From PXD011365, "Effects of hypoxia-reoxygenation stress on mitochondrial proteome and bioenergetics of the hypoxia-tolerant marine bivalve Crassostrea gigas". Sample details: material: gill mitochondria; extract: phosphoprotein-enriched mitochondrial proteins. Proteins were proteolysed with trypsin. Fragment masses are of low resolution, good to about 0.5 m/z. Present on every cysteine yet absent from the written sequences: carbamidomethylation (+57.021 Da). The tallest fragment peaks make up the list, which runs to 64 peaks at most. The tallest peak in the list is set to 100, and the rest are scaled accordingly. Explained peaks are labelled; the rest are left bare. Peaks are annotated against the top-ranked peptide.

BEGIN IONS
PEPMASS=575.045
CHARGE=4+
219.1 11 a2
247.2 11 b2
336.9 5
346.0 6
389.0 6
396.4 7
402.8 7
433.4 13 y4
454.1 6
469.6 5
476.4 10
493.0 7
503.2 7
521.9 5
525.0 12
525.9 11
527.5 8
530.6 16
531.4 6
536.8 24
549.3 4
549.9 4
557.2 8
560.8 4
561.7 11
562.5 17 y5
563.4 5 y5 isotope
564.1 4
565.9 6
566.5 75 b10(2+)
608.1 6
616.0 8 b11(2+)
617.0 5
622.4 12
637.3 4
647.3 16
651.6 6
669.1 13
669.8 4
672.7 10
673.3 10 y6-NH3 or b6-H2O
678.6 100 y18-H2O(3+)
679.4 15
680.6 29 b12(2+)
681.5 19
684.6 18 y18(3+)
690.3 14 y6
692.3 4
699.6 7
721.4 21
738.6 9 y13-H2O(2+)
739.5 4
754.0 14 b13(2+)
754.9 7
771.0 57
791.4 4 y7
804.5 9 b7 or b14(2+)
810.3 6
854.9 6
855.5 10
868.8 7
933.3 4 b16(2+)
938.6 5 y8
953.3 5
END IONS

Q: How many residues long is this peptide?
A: Length: 20 residues.

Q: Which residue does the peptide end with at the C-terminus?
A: K (lysine).

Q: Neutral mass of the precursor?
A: 2296.151 Da, obtained as 4 × (m/z − 1.00728).

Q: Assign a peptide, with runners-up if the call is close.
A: {"FVSSNRLPMVVEFTQESAQK": 0.99}

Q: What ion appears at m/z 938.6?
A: At m/z 938.6 the ion is y8, which denotes the last 8 residues (FTQESAQK), charge 1+.

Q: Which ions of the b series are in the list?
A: b2, b10, b11, b12, b13 and b16.